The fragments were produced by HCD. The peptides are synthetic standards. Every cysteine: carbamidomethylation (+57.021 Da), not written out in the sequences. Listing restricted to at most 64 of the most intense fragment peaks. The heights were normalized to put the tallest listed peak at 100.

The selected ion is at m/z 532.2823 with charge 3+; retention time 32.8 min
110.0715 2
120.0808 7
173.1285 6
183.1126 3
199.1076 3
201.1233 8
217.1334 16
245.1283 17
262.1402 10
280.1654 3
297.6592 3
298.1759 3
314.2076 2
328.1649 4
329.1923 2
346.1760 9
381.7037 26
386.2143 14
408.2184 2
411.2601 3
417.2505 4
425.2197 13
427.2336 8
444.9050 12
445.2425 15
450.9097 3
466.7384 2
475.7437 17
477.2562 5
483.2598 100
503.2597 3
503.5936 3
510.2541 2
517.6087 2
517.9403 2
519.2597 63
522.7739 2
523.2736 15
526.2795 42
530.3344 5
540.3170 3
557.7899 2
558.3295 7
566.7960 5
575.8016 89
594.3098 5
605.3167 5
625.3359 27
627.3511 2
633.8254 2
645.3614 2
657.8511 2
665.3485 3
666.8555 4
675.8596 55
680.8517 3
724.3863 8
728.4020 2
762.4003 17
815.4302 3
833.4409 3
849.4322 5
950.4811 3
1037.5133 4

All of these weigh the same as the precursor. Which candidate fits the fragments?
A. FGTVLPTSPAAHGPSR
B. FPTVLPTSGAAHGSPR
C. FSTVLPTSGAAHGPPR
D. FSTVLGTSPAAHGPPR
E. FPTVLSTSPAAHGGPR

E fits best.

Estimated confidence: 99%
Identified fragments: imm(H) at 110.07 | imm(F) at 120.08 | int(TV-CO) at 173.13 | int(TV-H2O) at 183.11 | int(PT) at 199.11 | int(TV) at 201.12 | a2 at 217.13 | b2 at 245.13 | y5++ at 262.14 | int(PTV-H2O) at 280.17 | y6++ at 297.66 | int(PTV) at 298.18 | int(TVL) at 314.21 | b3-H2O at 328.16 | y3 at 329.19 | b3 at 346.18 | y8++ at 381.70 | y4 at 386.21 | int(PTVL) at 411.26 | a4 at 417.25 | y9++ at 425.22 | b4-H2O at 427.23 | b4 at 445.24 | y14+++ at 450.91 | y10-H2O++ at 466.74 | y10++ at 475.74 | y15+++ at 483.26 | y11-H2O++ at 510.25 | y11++ at 519.26 | y5 at 523.27 | p-H2O+++ at 526.28 | a5 at 530.33 | b5-H2O at 540.32 | b5 at 558.33 | y12-H2O++ at 566.80 | y12++ at 575.80 | y6 at 594.31 | b12++ at 605.32 | y13++ at 625.34 | b6-H2O at 627.35 | b13++ at 633.83 | b6 at 645.36 | y7 at 665.35 | y14-H2O++ at 666.86 | y14++ at 675.86 | y15++ at 724.39 | b7-H2O at 728.40 | y8 at 762.40 | b8-H2O at 815.43 | b8 at 833.44 | y9 at 849.43 | y10 at 950.48 | y11 at 1037.51